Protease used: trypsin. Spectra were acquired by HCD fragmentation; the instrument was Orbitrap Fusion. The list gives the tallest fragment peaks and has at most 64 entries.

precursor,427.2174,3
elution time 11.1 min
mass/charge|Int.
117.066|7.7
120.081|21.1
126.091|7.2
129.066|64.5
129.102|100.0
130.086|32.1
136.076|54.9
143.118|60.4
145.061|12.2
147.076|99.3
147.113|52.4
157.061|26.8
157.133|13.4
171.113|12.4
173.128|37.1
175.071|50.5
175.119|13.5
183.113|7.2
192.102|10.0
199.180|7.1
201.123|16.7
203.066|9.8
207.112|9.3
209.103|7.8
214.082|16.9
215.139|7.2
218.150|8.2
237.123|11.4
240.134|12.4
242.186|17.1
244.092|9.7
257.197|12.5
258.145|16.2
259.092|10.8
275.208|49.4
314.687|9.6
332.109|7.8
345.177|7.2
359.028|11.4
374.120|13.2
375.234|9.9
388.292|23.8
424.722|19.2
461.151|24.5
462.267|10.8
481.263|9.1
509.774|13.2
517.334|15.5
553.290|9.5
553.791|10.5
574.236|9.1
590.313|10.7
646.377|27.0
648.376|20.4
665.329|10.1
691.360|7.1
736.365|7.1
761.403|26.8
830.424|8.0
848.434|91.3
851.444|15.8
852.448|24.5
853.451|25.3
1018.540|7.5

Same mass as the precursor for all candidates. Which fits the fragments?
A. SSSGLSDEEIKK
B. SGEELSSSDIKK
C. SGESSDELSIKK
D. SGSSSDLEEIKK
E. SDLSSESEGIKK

Candidate A.

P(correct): 0.99
Identified fragments: 117.066: SG-CO internal, 129.102: y1-H2O, 130.086: y1-NH3, 143.118: GL-CO internal, 145.061: SG internal, 147.076: a2, 147.113: y1, 157.061: b2-H2O, 171.113: GL internal, 173.128: LS-CO internal, 175.071: b2, 183.113: LS-H2O internal, 201.123: LS internal, 203.066: SD internal, 240.134: SGL-H2O internal, 242.186: IK internal, 244.092: b3-H2O, 257.197: y2-H2O, 258.145: SGL internal, 259.092: EE internal, 275.208: y2, 314.687: y5-H2O++, 332.109: SDE internal, 345.177: SSGL internal, 374.120: DEE internal, 388.292: y3, 424.722: y7++, 461.151: SDEE internal, 481.263: y8++, 509.774: y9++, 517.334: y4, 553.290: y10++, 553.791: y10++ iso1, 646.377: y5, 761.403: y6, 830.424: y7-H2O, 848.434: y7, 1018.540: y9